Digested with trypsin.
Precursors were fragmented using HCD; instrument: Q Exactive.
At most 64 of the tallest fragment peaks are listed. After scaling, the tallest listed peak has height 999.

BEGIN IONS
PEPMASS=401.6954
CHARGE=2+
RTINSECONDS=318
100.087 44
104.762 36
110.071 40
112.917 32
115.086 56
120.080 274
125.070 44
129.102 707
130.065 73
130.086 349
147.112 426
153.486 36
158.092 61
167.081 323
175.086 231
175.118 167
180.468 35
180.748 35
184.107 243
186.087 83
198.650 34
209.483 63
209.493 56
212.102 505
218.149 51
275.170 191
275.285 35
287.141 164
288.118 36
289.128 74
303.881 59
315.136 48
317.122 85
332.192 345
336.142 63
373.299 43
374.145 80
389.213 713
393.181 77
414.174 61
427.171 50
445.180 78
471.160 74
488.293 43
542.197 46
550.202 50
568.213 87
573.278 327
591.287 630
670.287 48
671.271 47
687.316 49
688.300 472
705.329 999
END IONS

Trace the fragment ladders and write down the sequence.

Precursor record: m/z 401.6954 | charge 2+ | neutral mass 801.376 Da.

y series, C-terminal residue first, counted from water plus a proton (19.018):
y1 147.112: +128.094 = K
y2 218.149: +71.037 = A
y3 275.170: +57.021 = G
y4 332.192: +57.022 = G
y5 389.213: +57.021 = G
y 591.287: +202.074 = a gap, perhaps A + M, or D + S
y 705.329: +114.042 = N
Beyond the last y ion, up to the whole peptide (MH+): 97.05 = P

Start at 1.007 (a proton) and follow the b series from the N-terminus:
b2 212.102: +211.095 = a gap, perhaps N + P
b 414.174: +202.072 = a gap, perhaps A + M, or D + S

Reading, N- to C-terminus: PN{202.072}GGGAK (unresolved stretches are given as masses).

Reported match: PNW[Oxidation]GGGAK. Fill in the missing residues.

202.072 Da is W[Oxidation], whose residues add up to 202.074.
The whole peptide comes to 801.377 Da, against 801.376 measured.

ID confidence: 90%
Peak identities:
- 147.112: y1 +K
- 218.149: y2 +A
- 275.170: y3 +G
- 332.192: y4 +G
- 389.213: y5 +G
- 591.287: y6 +W[Oxidation]
- 705.329: y7 +N
- 212.102: b2 +PN
- 414.174: b3 +W[Oxidation]
- 129.102: y1-18
- 130.086: y1-17
- 688.300: y7-17
- 568.213: b6-17
- 184.107: a2
- 393.181: p-17(2+)
- 186.087: int. GGA
- 289.128: int. NW[Oxidation]-28
- 317.122: int. NW[Oxidation]
- 374.145: int. NW[Oxidation]G